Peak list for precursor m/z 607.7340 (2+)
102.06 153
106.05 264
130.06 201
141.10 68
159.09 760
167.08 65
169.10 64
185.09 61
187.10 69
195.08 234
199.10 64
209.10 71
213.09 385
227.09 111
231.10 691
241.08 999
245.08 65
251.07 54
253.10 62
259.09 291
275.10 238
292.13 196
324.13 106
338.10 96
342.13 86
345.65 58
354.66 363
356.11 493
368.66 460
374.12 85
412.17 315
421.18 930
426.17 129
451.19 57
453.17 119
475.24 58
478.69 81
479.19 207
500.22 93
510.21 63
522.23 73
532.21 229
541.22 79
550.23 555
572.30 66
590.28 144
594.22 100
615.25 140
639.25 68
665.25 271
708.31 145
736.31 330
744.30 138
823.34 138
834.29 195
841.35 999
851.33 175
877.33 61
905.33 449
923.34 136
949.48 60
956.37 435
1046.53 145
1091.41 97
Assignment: EEDPEDHAWS
ID confidence: secure, 99%
Alternatives: none
Theoretical neutral mass: 1213.4524 Da; Precursor error: +0.9 ppm; Backbone bonds with an ion: 7 of 9; Protein's organism: Heligmosomoides polygyrus; Specificity: one end was not made by the enzyme; Order taken from the database: H7-A8
Marked peaks: 106.05 -> y1; 292.13 -> y2; 500.22 -> y4; 615.25 -> y5; 744.30 -> y6; 841.35 -> y7; 421.18 -> y7(2+); 956.37 -> y8; 478.69 -> y8(2+); 259.09 -> b2; 374.12 -> b3; 923.34 -> b8; 823.34 -> y7-18; 412.17 -> y7-18(2+); 241.08 -> b2-18; 356.11 -> b3-18; 834.29 -> b7-18; 905.33 -> b8-18; 1091.41 -> b9-18; 102.06 -> a1; 231.10 -> a2; 185.09 -> internal-DP-28; 209.10 -> internal-HA; 213.09 -> internal-DP; 245.08 -> internal-ED; 324.13 -> internal-DHA; 342.13 -> internal-EDP; 479.19 -> internal-PEDH; 510.21 -> internal-DHAW; 550.23 -> internal-PEDHA; 736.31 -> internal-PEDHAW; 159.09 -> imm W

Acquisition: The sample comes from Heligmosomoides polygyrus bakeri. L4 larvae collected 6 days post infection, cultured in vitro by sex; excretory-secretory proteins trypsin digested; LC-MS/MS on LTQ Orbitrap Elite (HCD); Mascot search against NCBInr Nematoda. Recorded for this sample: material: excretory-secretory products; time: L4 stage (6 days post infection). Protease for the digest: trypsin. Instrument | LTQ Orbitrap Elite.